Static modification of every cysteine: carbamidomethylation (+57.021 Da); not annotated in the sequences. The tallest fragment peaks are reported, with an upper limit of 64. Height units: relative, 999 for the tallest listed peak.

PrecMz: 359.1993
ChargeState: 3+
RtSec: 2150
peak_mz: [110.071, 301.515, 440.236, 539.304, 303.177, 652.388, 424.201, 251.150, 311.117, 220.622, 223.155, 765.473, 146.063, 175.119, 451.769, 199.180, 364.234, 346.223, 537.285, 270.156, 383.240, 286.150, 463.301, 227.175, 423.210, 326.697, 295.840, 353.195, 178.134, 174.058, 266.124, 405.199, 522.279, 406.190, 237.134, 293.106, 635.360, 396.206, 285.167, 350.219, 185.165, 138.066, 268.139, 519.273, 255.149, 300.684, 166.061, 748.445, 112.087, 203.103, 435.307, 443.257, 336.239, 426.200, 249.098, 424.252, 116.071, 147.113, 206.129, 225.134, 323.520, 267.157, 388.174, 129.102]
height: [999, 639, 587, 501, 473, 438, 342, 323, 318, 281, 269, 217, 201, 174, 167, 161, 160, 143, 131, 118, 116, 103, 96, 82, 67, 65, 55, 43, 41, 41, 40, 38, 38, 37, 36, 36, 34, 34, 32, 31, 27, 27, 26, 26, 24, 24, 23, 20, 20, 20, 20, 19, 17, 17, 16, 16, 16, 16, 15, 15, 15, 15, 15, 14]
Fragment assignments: 175.119 is y1 | 303.177 is y2 | 440.236 is y3 | 220.622 is y3++ | 539.304 is y4 | 270.156 is y4++ | 652.388 is y5 | 326.697 is y5++ | 765.473 is y6 | 383.240 is y6++ | 451.769 is y7++ | 301.515 is y7+++ | 174.058 is b1 | 311.117 is b2 | 424.201 is b3 | 537.285 is b4 | 285.167 is y2-H2O | 286.150 is y2-NH3 | 423.210 is y3-NH3 | 522.279 is y4-NH3 | 635.360 is y5-NH3 | 748.445 is y6-NH3 | 443.257 is y7-NH3++ | 293.106 is b2-H2O | 406.190 is b3-H2O | 519.273 is b4-H2O | 146.063 is a1 | 396.206 is a3 | 353.195 is parent-H2O+++ | 199.180 is internal LI-CO | 223.155 is internal HL-CO | 227.175 is internal LI | 237.134 is internal VH | 251.150 is internal HL | 266.124 is internal HQ | 350.219 is internal IVH | 364.234 is internal HLI | 463.301 is internal HLIV | 110.071 is H immonium | 112.087 is R-NH3 immonium
Best candidate: (ac)-MHLIVHQR
Confidence: confident
Other candidates: none in contention
Modifications: acetylation on the N-terminus
Calculated mass: 1074.5757 Da
Precursor error: +0.4 ppm
Matched intensity: 92%
Bond coverage: 7 of 7
Observed mass: 1074.576 Da

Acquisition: organism=Homo sapiens. The fragmentation method was HCD.